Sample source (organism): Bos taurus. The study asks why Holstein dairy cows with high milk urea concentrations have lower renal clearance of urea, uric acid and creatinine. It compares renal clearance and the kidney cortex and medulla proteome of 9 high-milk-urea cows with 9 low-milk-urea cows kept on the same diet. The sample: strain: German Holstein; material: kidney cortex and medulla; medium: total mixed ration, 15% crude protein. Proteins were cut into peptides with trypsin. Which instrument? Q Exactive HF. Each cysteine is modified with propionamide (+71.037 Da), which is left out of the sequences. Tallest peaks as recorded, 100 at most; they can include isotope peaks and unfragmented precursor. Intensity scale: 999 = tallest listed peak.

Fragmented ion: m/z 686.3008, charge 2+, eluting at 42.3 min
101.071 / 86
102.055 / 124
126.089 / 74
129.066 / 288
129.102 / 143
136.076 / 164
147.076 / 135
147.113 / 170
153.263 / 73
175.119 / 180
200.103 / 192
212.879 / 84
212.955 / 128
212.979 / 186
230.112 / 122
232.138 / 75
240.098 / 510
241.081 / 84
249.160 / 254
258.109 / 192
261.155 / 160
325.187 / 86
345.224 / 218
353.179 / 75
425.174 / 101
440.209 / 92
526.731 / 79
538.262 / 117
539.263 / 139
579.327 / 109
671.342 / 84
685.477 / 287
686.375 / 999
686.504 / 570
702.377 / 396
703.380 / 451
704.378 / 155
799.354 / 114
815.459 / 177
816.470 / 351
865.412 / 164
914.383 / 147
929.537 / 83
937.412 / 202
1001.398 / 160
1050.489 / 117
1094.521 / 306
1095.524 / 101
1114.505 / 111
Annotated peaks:
147.113 y1 +K
261.155 y2 +N
799.354 y6
914.383 y7 +D
1001.398 y8 +S
1114.505 y9 +L
258.109 b2 +EQ
129.102 y1-H2O
937.412 y8-CH4SO
240.098 b2-H2O
241.081 b2-NH3
353.179 b3-H2O
440.209 b4-H2O
102.055 a1
230.112 a2
101.071 immonium Q
Interpretation: EQLSDMM(+15.99)M(+15.99)LNK (confidence 40%); or EQLSDM(+15.99)MM(+15.99)LNK (confidence 30%); or EQLSDM(+15.99)M(+15.99)MLNK (confidence 25%)
Source protein: Ras GTPase-activating-like protein IQGAP1 (IQGAP1, A0A3Q1MIB0)
Protein positions: 943-953
Observed mass: 1370.587 Da